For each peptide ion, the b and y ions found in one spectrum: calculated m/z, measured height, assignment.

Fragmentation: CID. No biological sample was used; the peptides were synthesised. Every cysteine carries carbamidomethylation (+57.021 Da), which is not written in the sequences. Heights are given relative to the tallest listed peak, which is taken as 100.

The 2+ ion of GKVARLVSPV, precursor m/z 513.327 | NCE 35
```text
1) 186.12 <12> b2
2) 215.14 <49> y2
3) 256.67 <2> b5²⁺
4) 285.19 <6> b3
5) 302.17 <45> y3
6) 356.23 <3> b4
7) 362.75 <2> b7²⁺
8) 371.23 <1> y7²⁺
9) 401.24 <2> y4
10) 406.26 <5> b8²⁺
11) 420.77 <2> y8²⁺
12) 454.79 <19> b9²⁺
13) 484.82 <8> y9²⁺
14) 625.41 <7> b6
15) 670.42 <8> y6
16) 724.48 <100> b7
17) 741.46 <32> y7
18) 811.51 <50> b8
19) 840.53 <48> y8
```

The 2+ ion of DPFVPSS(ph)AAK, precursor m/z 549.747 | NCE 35
```text
1) 213.09 <2> b2
2) 320.64 <2> y6²⁺
3) 360.16 <38> b3
4) 443.71 <8> y8²⁺
5) 456.19 <5> y4
6) 459.22 <64> b4
7) 492.23 <17> y9²⁺
8) 543.22 <4> y5
9) 640.27 <100> y6
10) 643.31 <3> b6
11) 739.34 <13> y7
12) 886.41 <6> y8
13) 952.38 <2> b9
```

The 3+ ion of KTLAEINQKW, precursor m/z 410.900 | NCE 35
```text
1) 205.10 <15> y1
2) 207.64 <2> b4²⁺
3) 230.15 <2> b2
4) 231.13 <4> y3²⁺
5) 272.16 <8> b5²⁺
6) 288.15 <31> y4²⁺
7) 328.70 <34> b6²⁺
8) 333.19 <8> y2
9) 343.23 <8> b3
10) 344.69 <34> y5²⁺
11) 385.72 <14> b7²⁺
12) 414.27 <4> b4
13) 444.73 <7> y7²⁺
14) 449.75 <8> b8²⁺
15) 461.25 <28> y3
16) 501.27 <1> y8²⁺
17) 513.80 <24> b9²⁺
18) 543.31 <100> b5
19) 551.80 <3> y9²⁺
20) 575.29 <79> y4
21) 656.40 <20> b6
22) 688.38 <6> y5
23) 770.44 <2> b7
24) 898.50 <2> b8
```

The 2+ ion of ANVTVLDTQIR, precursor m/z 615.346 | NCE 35
```text
1) 186.09 <4> b2
2) 285.16 <8> b3
3) 288.20 <11> y2
4) 386.20 <9> b4
5) 416.26 <8> y3
6) 485.27 <27> b5
7) 517.31 <14> y4
8) 522.81 <8> y9²⁺
9) 598.36 <17> b6
10) 632.34 <44> y5
11) 713.38 <8> b7
12) 745.42 <100> y6
13) 814.43 <6> b8
14) 844.49 <25> y7
15) 942.49 <10> b9
16) 945.54 <39> y8
17) 1044.60 <5> y9
18) 1055.57 <10> b10
```

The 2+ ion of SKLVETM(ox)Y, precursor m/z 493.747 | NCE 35
```text
1) 182.08 <20> y1
2) 214.65 <3> b4²⁺
3) 216.13 <16> b2
4) 329.12 <20> y2
5) 403.21 <30> b7²⁺
6) 428.29 <100> b4
7) 430.16 <58> y3
8) 450.23 <1> y7²⁺
9) 557.33 <51> b5
10) 559.21 <66> y4
11) 658.28 <20> y5
12) 771.36 <28> y6
13) 805.41 <43> b7
```

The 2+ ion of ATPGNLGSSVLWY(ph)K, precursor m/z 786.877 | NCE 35
```text
1) 390.14 <4> y2
2) 576.22 <5> y3
3) 689.31 <3> y4
4) 700.83 <100> y12²⁺
5) 751.36 <2> y13²⁺
6) 875.41 <1> y6
7) 884.45 <1> b10
8) 962.44 <2> y7
9) 997.53 <2> b11
10) 1019.46 <6> y8
11) 1132.54 <1> y9
12) 1183.61 <3> b12
13) 1400.66 <1> y12
```

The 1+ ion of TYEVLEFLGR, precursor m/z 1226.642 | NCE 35
```text
1) 345.22 <1> y3
2) 394.16 <5> b3
3) 492.29 <58> y4
4) 493.23 <6> b4
5) 606.31 <5> b5
6) 621.34 <7> y5
7) 734.42 <9> y6
8) 735.36 <13> b6
9) 833.49 <100> y7
10) 882.42 <12> b7
11) 962.53 <12> y8
12) 995.51 <5> b8
13) 1125.59 <9> y9
```

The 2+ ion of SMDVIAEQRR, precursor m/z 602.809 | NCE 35
```text
1) 175.12 <3> y1
2) 219.08 <3> b2
3) 330.18 <3> y5²⁺
4) 334.11 <20> b3
5) 386.72 <5> y6²⁺
6) 433.18 <9> b4
7) 436.26 <100> y7²⁺
8) 459.28 <17> y3
9) 493.77 <13> y8²⁺
10) 546.26 <4> b5
11) 559.29 <3> y9²⁺
12) 588.32 <4> y4
13) 617.30 <3> b6
14) 659.36 <5> y5
15) 746.34 <2> b7
16) 772.44 <3> y6
17) 1030.50 <11> b9
```

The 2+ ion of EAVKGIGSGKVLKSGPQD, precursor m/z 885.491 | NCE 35
```text
1) 300.16 <4> b3
2) 359.16 <19> y3
3) 416.18 <12> y4
4) 428.25 <4> b4
5) 485.27 <11> b5
6) 486.28 <4> y9²⁺
7) 503.21 <18> y5
8) 570.34 <7> b12²⁺
9) 598.36 <21> b6
10) 631.30 <35> y6
11) 634.39 <4> b13²⁺
12) 655.38 <11> b7
13) 671.87 <32> y14²⁺
14) 677.91 <12> b14²⁺
15) 706.42 <5> b15²⁺
16) 735.92 <26> y15²⁺
17) 742.41 <9> b8
18) 744.39 <35> y7
19) 754.94 <7> b16²⁺
20) 785.45 <95> y16²⁺
21) 799.43 <5> b9
22) 818.97 <100> b17²⁺
23) 820.97 <16> y17²⁺
24) 843.46 <25> y8
25) 927.53 <16> b10
26) 971.55 <5> y9
27) 1026.59 <12> b11
28) 1028.57 <26> y10
29) 1115.61 <12> y11
30) 1139.68 <30> b12
31) 1172.63 <63> y12
32) 1267.77 <40> b13
33) 1285.71 <11> y13
34) 1342.73 <49> y14
35) 1354.81 <9> b14
36) 1411.83 <14> b15
37) 1470.83 <4> y15
```